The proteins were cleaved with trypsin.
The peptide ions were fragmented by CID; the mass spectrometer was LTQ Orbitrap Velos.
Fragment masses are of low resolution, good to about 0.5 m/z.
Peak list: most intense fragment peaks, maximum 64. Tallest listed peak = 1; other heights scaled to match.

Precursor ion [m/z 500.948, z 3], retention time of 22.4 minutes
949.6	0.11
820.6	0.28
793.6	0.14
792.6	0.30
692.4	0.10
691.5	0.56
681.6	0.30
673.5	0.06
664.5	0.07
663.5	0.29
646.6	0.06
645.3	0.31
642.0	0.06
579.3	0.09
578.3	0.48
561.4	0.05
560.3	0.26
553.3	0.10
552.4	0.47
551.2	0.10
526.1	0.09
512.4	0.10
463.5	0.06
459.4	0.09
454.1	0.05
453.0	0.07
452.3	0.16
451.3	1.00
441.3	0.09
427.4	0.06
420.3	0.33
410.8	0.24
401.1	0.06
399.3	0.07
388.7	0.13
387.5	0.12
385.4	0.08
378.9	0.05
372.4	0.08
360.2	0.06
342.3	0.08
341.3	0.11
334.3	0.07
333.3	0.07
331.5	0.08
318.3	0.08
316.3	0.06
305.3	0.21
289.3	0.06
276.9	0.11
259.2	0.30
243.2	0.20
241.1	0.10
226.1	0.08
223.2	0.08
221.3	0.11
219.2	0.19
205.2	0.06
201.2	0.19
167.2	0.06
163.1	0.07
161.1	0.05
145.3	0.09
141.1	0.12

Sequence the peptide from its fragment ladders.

The precursor at m/z 500.948 with charge 3+ has a neutral mass of 1499.822 Da.

The y ions, taken from the C-terminus, build up from water plus a proton (19.018):
y1 451.3: +432.3 = K(+304.21)
y2 552.4: +101.1 = T
y3 681.6: +129.2 = E
Between the last y ion and the whole peptide (MH+): 819.2 = an unresolved gap

From a start of one proton (1.007), the b ions read from the N-terminal end:
b1 420.3: +419.3 = D with the terminal +304.21
b3 578.3: +158.0 = a gap that fits A + S, or G + T (order open)
b4 691.5: +113.2 = L/I
b5 820.6: +129.1 = E
b6 949.6: +129.0 = E
Step from the last b ion to MH+ less water: 533.2 = a gap that fits K(+304.21) + T (order open)

Sequence with mass gaps: [iTRAQ8plex]-D[158.0]LEETK[iTRAQ8plex]. L is written for L/I.

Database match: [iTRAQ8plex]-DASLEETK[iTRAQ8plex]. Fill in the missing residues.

AS accounts for the 158.0 gap (calc. 158.069).
Whole peptide: calculated 1499.829 Da, measured 1499.822.

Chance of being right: 99%
Peak identities:
451.3	y1
691.5	b4
578.3	b3
552.4	y2
420.3	b1
681.6	y3
820.6	b5
560.3	b3-H2O
410.8	b5^2
452.3	y1 M+1
341.3	y3^2
949.6	b6
276.9	y2^2
692.4	b4 M+1
553.3	y2 M+1
579.3	b3 M+1
526.1	b7^2
673.5	b4-H2O
463.5	a2
561.4	b3-H2O M+1